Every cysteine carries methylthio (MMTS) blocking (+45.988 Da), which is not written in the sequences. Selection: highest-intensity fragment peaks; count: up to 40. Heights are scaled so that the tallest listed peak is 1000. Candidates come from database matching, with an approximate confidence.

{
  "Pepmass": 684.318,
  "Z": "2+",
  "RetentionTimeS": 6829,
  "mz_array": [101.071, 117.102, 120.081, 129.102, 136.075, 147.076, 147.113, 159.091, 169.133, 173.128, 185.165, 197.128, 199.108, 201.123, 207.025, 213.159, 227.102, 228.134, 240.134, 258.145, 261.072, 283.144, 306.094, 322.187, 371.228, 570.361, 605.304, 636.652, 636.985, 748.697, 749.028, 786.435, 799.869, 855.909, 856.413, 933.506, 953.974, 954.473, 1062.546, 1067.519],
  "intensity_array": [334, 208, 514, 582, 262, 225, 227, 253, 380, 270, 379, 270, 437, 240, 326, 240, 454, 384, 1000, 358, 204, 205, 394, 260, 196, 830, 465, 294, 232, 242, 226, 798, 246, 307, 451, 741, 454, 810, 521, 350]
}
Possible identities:
1. CGVEFSEPALAAK 99%
Mods: only the fixed ones | Calculated monoisotopic mass: 1366.6261 Da | Matched intensity: 33% | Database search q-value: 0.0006 | Protein match: Mitotic deacetylase associated SANT domain protein (Mideas, E9Q2I4) | Location: 494-506 | Taxon: Mus musculus | Order not shown by the fragments: C1-G2, S6-E7, P8-A12
Peak labels:
| m/z | ion |
|---|---|
| 120.081 | F immonium |
| 129.102 | y1-H2O+ |
| 147.113 | y1+ |
| 201.123 | y2-NH3+ |
| 207.025 | b2+ |
| 306.094 | b3+ |
| 570.361 | y6+ |
| 786.435 | y8+ |
| 933.506 | y9+ |
| 1062.546 | y10+ |

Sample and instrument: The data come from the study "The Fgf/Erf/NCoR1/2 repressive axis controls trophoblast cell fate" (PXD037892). organism=Mus musculus. Recorded for this sample: strain: TSGFP trophoblast stem cell line; material: trophoblast stem cells; genotype: Tbl1x-3xFlag overexpression; treatment: PD0325901; dose: 3 µM; extract: anti-FLAG co-immunoprecipitation of nuclear extract, on-bead digest; method: Q Exactive HF. The digesting enzyme was trypsin. The technique used to fragment the peptides was HCD.